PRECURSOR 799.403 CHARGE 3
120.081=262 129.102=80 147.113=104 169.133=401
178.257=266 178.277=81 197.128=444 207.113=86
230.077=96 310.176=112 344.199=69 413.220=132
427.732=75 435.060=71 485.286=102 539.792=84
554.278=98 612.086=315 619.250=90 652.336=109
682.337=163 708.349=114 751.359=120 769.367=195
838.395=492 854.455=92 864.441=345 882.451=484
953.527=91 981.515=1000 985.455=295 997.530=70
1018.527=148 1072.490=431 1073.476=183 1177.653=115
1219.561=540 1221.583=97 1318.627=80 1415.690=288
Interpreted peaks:
147.113	y1
310.176	y2
652.336	y5
838.395	y7
985.455	y8
1072.490	y9
1219.561	y10
1318.627	y11
1415.690	y12
708.349	y12^2
554.278	b5
682.337	b7
769.367	b8
882.451	b9
981.515	b10
539.792	b11^2
1177.653	b12
129.102	y1-H2O
751.359	b8-H2O
864.441	b9-H2O
854.455	a9
953.527	a10
169.133	internal-VP-CO
197.128	internal-VP
230.077	internal-ND
344.199	internal-PVF
120.081	imm(F)
Putative peptide: MALTHGASLVPVFSFGENDLYK
Conf.: 0.99
Chemical formula: C110H166N26O32S; Monoisotopic mass: 2395.1882 Da; Matched intensity: 80%; Bonds covered: 13 of 21; Neutral mass: 2395.187 Da

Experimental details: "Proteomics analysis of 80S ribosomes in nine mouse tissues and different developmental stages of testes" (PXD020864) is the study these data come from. The sample was sourced from Mus musculus. Sample details: material: kidney; time: adult; extract: 80S ribosome (monosome) proteins. Protease used: trypsin. The fragmentation method was HCD, and the measurements were made on Orbitrap Fusion Lumos.